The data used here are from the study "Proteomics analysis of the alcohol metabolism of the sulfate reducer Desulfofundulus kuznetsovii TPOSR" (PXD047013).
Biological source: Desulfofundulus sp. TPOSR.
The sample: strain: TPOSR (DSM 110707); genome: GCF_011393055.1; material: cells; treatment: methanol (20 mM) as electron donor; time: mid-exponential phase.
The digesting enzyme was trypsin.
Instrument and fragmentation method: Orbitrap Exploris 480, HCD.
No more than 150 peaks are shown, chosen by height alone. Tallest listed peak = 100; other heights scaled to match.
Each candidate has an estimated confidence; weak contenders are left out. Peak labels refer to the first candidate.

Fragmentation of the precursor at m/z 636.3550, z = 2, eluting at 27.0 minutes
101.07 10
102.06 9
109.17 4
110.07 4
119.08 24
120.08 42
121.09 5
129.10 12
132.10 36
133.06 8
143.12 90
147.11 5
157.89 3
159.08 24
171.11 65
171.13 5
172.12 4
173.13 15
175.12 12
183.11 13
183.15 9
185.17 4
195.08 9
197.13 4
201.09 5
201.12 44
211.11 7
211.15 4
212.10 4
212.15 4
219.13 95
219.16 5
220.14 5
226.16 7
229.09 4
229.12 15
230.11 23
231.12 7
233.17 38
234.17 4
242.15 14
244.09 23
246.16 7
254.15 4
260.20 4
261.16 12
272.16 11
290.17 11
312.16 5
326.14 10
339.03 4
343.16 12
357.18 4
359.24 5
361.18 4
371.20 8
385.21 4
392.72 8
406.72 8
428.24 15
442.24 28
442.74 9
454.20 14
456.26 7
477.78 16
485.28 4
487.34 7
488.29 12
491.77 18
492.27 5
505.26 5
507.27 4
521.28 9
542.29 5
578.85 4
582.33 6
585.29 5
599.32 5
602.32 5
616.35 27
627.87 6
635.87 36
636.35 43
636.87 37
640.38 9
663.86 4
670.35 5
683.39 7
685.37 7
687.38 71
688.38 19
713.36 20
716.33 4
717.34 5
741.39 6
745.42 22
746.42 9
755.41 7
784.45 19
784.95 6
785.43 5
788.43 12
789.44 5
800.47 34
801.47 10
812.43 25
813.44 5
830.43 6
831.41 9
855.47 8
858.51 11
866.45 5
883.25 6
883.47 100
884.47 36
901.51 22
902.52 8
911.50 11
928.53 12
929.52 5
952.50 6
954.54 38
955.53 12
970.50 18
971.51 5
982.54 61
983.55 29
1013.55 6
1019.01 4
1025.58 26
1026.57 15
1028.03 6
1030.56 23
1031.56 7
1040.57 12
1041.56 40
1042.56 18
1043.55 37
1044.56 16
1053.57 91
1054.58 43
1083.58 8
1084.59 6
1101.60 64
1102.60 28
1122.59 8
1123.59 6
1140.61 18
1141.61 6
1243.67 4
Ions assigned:
immonium Q: 101.07
immonium E: 102.06
y1: 132.10
a2: 143.12
AS internal: 159.08
b2: 171.11
b2+i: 172.12
AE internal: 201.09
y2-H2O: 201.12
y2: 219.13
y2+i: 220.14
b3: 242.15
DQ internal: 244.09
y3-H2O: 272.16
y3: 290.17
DQV internal: 343.16
b4: 371.20
b8^2: 442.24
b8^2+i: 442.74
b9^2: 491.77
b9^2+i: 492.27
y9-NH3^2: 507.27
y10-H2O^2: 542.29
parent^2: 636.35
b6: 640.38
b7: 755.41
y7: 788.43
b8-NH3: 866.45
b8: 883.47
b8+i: 884.47
y8: 901.51
a9: 954.54
b9: 982.54
b9+i: 983.55
a10: 1025.58
y9: 1030.56
y9+i: 1031.56
b10: 1053.57
b10+i: 1054.58
y10-H2O: 1083.58
y10-H2O+i: 1084.59
y10: 1101.60
y10+i: 1102.60
b11-H2O: 1122.59
b11-H2O+i: 1123.59
b11: 1140.61
b11+i: 1141.61
Peptide: AVAELRDQVASL - 99%
Mods: none | Chemical formula: C54H94N16O19 | Theoretical neutral mass: 1270.6881 Da | Precursor mass error: +5.8 ppm | Bonds covered: 10 of 11 | Cleavage: one end was not made by the enzyme | Residues the ladder does not order: A1-V2